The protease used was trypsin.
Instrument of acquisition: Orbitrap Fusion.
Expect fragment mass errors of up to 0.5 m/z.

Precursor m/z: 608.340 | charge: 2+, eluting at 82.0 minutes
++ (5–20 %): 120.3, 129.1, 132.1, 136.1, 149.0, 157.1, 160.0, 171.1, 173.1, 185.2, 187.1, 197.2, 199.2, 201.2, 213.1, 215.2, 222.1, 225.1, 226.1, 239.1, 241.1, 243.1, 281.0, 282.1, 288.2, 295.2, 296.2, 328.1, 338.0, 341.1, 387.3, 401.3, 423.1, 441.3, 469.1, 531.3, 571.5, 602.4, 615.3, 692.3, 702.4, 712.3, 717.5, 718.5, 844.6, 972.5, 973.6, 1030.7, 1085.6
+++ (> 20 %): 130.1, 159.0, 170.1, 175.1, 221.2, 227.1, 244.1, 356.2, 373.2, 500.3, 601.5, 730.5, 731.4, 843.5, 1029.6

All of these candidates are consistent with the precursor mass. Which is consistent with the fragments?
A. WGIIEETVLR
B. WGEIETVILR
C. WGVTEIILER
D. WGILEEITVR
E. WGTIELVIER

B
Matched b and y ions: 7 for A, 12 for B, 4 for C, 5 for D and 4 for E.

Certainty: confident
Peaks accounted for: y(9)+ (1029.6); y(7)+ (843.5); y(6)+ (730.5); y(5)+ (601.5); y(1)+ (175.1); b(3)+ (373.2); b(2)+ (244.1); y(6)+ M+1 (731.4); y(4)+ (500.3); y(8)+ (972.5); y(9)+ M+1 (1030.7); y(3)+ (401.3); y(2)+ (288.2); y(7)+ M+1 (844.6); y(5)+ M+1 (602.4); y(8)+ M+1 (973.6); y(1)-H2O+ (157.1); b(5)+ (615.3)